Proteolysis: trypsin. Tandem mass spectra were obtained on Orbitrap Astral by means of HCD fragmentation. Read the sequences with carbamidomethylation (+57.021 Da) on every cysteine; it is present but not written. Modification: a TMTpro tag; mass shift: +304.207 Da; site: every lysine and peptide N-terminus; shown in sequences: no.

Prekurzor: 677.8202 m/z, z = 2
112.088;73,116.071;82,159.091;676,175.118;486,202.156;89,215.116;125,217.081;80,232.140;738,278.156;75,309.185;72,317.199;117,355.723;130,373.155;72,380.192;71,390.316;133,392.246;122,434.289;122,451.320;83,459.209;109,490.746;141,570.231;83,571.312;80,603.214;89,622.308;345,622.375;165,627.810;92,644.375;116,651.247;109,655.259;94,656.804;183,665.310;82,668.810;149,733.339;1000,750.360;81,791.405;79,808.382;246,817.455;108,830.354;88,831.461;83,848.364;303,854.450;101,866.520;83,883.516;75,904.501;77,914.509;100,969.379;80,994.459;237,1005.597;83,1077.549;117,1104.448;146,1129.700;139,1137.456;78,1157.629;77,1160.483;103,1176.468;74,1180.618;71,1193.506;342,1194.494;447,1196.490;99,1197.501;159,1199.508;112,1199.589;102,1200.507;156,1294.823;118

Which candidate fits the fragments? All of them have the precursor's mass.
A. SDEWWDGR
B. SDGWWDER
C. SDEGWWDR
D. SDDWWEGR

D, which is SDDWWEGR. Matched b and y ions: 4 for A, 4 for B, 3 for C and 8 for D.

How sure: high, 99%
Peak identities: [(733.34, "y5"), (232.14, "y2"), (159.09, "immonium W"), (175.12, "y1"), (622.31, "b3"), (848.36, "y6"), (808.38, "b4"), (994.46, "b5"), (668.81, "parent-H2O++"), (215.12, "y2-NH3"), (392.25, "b1"), (603.21, "DDWW internal"), (830.35, "y6-H2O"), (112.09, "immonium R-NH3")]